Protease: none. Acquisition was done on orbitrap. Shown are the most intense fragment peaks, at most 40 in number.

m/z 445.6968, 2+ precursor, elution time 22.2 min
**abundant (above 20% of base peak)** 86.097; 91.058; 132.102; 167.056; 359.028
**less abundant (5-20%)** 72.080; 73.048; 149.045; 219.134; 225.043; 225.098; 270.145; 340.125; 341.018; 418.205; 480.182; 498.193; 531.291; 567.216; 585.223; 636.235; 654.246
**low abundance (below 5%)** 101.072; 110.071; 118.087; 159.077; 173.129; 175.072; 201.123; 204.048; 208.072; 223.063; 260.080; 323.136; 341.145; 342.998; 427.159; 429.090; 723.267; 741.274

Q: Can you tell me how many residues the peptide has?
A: Peptide length = 9 residues.

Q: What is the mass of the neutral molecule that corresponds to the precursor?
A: The neutral mass is 889.379 Da, from (m/z − 1.00728) × 2.

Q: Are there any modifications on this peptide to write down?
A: Modifications to report: none.

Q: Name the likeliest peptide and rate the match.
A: SHDSASSSL - 99%

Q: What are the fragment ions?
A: 86.097 [immonium L/I], 132.102 [y1], 219.134 [y2], 225.098 [b2], 498.193 [b5], 480.182 [b5-H2O], 567.216 [b6-H2O], 340.125 [b3], 585.223 [b6], 654.246 [b7-H2O], 427.159 [b4], 201.123 [y2-H2O], 741.274 [b8-H2O], 110.071 [immonium H]

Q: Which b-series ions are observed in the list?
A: b2, b3, b4, b5 and b6.

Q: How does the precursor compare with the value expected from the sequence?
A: By calculation the m/z is 445.6961, which means an error of +1.5 ppm.

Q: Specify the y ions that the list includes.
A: y1 and y2.

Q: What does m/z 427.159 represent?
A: The peak at m/z 427.159 is the ion b4, which here means the first 4 residues (SHDS), charge 1+.